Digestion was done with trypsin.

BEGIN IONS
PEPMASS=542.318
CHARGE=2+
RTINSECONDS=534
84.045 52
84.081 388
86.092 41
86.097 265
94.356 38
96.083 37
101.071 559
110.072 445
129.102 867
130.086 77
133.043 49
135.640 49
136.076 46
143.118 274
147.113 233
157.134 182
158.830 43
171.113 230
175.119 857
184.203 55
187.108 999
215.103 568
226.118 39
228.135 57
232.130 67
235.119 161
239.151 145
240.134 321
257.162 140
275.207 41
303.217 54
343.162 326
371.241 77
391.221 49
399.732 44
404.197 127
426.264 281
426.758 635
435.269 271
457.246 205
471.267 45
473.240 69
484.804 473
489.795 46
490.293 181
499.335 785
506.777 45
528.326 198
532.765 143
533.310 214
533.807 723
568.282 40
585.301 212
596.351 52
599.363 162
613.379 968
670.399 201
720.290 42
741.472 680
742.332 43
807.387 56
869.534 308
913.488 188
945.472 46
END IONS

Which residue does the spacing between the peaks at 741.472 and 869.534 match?
Gap of 128.062 observed, consistent with residue mass 128.059 for glutamine (Q).

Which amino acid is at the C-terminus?
It is arginine (R).

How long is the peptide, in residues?
It has 9 residues.

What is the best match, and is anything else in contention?
DVQKNPVKR 99%

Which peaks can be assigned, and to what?
84.045: imm Q-NH3, 84.081: imm K-NH3, 101.071: imm Q, 175.119: y1, 187.108: a2, 215.103: b2, 228.135: int. VQ, 257.162: int. QK, 303.217: y2, 343.162: b3, 371.241: y6^2, 426.758: y7-NH3^2, 435.269: y7^2, 484.804: y8^2, 499.335: y4, 533.310: precursor-H2O^2, 533.807: precursor-NH3^2, 585.301: b5, 596.351: y5-NH3, 613.379: y5, 741.472: y6, 869.534: y7
Probably co-isolated: AVDQAAPQKR, 2+, precursor 542.30. Ions: 171.113: b2, 528.326: y4, 599.363: y5, 670.399: y6, 913.488: y8